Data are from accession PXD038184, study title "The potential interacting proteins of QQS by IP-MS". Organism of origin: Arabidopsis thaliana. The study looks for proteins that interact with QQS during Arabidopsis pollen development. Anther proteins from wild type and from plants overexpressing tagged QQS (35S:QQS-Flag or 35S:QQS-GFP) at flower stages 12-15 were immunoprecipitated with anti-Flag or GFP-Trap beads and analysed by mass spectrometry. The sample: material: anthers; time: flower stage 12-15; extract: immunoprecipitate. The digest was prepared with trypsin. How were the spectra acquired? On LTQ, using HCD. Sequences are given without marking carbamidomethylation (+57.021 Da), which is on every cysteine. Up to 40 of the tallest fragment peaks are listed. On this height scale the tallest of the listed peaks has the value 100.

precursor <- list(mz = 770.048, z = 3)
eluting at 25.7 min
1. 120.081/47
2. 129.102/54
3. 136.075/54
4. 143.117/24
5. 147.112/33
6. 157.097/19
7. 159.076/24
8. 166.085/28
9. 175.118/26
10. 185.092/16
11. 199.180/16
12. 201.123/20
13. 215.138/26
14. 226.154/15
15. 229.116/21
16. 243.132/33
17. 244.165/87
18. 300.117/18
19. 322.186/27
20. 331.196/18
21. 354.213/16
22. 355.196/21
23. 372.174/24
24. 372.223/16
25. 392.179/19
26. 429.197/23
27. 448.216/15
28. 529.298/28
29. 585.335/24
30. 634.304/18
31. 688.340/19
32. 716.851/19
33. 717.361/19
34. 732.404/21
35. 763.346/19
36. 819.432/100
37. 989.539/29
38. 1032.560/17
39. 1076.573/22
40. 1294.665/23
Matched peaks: -
Proposed peptides: unidentified